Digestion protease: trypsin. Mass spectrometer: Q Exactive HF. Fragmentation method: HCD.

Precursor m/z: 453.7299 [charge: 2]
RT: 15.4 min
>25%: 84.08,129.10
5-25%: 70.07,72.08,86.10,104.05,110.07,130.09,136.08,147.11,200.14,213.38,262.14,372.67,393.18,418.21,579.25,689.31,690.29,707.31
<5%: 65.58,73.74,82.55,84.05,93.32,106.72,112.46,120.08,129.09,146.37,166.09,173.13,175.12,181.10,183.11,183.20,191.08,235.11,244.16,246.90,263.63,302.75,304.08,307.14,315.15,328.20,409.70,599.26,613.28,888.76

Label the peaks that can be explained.
imm Q-NH3	84.05
imm K-NH3	84.08
imm M	104.05
y1-H2O	129.10
y1-NH3	130.09
y1	147.11
b2-NH3	183.11
b2	200.14
y2	262.14
b3	328.20
y3	393.18
y6-NH3^2	409.70
y6^2	418.21
y4	579.25
y5-H2O	689.31
y5-NH3	690.29
y5	707.31

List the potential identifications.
{"AKQWMDK": "99%"}

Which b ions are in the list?
b2 and b3.